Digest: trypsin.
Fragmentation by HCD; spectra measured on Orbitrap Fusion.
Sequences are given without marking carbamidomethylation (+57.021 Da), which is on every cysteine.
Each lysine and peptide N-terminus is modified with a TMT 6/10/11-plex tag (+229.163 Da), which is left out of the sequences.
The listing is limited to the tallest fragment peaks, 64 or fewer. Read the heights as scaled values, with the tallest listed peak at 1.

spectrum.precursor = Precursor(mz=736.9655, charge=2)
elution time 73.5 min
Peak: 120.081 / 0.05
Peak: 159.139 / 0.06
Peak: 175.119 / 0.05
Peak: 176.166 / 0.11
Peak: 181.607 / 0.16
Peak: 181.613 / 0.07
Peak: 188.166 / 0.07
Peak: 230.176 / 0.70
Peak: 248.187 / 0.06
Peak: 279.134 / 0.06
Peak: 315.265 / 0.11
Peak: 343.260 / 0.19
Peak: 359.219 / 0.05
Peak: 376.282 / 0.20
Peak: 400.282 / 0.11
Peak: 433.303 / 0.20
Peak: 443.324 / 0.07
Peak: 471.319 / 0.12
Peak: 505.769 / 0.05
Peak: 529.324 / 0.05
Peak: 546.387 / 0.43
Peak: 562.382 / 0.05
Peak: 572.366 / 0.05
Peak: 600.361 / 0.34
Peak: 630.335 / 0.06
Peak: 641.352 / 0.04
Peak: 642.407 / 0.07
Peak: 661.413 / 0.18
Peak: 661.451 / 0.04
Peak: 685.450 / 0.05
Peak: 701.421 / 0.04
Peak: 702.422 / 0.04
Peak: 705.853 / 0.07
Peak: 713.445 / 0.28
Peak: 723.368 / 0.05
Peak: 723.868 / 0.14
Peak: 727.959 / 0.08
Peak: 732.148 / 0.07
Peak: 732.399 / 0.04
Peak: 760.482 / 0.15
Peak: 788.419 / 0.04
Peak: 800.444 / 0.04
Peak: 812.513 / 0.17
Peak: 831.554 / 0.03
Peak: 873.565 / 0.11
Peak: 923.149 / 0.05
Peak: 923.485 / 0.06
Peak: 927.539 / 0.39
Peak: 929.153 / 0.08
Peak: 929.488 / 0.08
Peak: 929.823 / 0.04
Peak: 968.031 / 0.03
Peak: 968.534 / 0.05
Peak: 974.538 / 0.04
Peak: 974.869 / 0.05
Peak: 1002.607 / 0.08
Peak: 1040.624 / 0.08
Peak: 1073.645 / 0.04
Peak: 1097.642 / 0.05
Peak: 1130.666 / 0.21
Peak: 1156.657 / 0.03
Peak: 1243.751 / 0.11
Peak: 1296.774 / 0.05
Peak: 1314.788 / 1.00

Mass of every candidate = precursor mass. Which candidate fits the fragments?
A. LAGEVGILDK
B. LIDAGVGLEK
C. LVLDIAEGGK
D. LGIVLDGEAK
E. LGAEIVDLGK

It is E, LGAEIVDLGK. Matches among the b and y ions: 8 for A, 5 for B, 6 for C, 6 for D and 18 for E.

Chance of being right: 0.99
Annotation:
* 546.387 = y3
* 927.539 = b7
* 600.361 = b4
* 713.445 = b5
* 1130.666 = y9
* 376.282 = y1
* 433.303 = y2
* 343.260 = b1
* 661.413 = y4
* 812.513 = b6
* 760.482 = y5
* 471.319 = b3
* 315.265 = a1
* 400.282 = b2
* 873.565 = y6
* 1040.624 = b8
* 1002.607 = y7
* 727.959 = prec-H2O 2+
* 443.324 = a3
* 685.450 = a5
* 1097.642 = b9
* 572.366 = a4
* 1073.645 = y8